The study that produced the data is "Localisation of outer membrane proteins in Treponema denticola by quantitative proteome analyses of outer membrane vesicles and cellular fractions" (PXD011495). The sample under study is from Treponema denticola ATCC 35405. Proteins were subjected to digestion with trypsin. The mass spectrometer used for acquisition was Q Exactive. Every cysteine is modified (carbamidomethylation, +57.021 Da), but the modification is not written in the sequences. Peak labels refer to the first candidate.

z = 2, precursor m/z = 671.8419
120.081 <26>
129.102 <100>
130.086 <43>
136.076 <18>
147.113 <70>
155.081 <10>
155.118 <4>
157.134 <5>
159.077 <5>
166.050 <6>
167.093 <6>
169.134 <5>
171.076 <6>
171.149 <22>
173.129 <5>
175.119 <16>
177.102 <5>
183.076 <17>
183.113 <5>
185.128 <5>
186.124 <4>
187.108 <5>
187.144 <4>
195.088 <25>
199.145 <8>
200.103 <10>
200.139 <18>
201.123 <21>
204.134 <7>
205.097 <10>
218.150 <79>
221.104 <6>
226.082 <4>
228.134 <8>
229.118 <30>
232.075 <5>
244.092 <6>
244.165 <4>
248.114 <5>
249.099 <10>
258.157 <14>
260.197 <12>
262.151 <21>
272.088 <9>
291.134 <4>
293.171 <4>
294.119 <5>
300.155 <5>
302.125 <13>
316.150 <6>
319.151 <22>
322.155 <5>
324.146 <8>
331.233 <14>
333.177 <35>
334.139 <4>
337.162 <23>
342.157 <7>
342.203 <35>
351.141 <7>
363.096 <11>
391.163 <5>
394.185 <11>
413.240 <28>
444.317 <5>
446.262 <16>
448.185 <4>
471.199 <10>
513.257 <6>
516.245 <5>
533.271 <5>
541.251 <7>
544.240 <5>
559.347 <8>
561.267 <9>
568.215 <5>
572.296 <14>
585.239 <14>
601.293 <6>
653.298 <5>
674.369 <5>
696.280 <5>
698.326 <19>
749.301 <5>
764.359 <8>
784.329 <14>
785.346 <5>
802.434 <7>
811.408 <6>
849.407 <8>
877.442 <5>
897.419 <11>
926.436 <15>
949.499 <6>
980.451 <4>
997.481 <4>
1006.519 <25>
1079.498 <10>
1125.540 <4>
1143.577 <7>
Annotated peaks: y1 +K (147.113), y2 +A (218.150), y3 +D (333.177), y4 +L (446.262), y5 +L (559.347), y7 +EN (802.434), y8 +F (949.499), y9 +G (1006.519), y10 +H (1143.577), y10++ (572.296), b2 +AQ (200.103), b3 +H (337.162), b4 +G (394.185), b5 +F (541.251), b7 +EN (784.329), b8 +L (897.419), b10 +LD (1125.540), y1-H2O (129.102), y1-NH3 (130.086), y2-H2O (200.139), y2-NH3 (201.123), y3-NH3 (316.150), b2-NH3 (183.076), b3-H2O (319.151), a5 (513.257), internal LDA (300.155), internal GFE (334.139), internal HGF (342.157), internal LLD (342.203), internal FEN (391.163), internal LLDA (413.240), internal GFEN (448.185), internal HGFE (471.199), immonium F (120.081)
Leading candidate: AQHGFENLLDAK (prob. 99%)
Elemental formula: C59H91N17O19; Monoisotopic mass: 1341.6677 Da; Error: +1.1 ppm; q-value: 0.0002; Taxon: Treponema denticola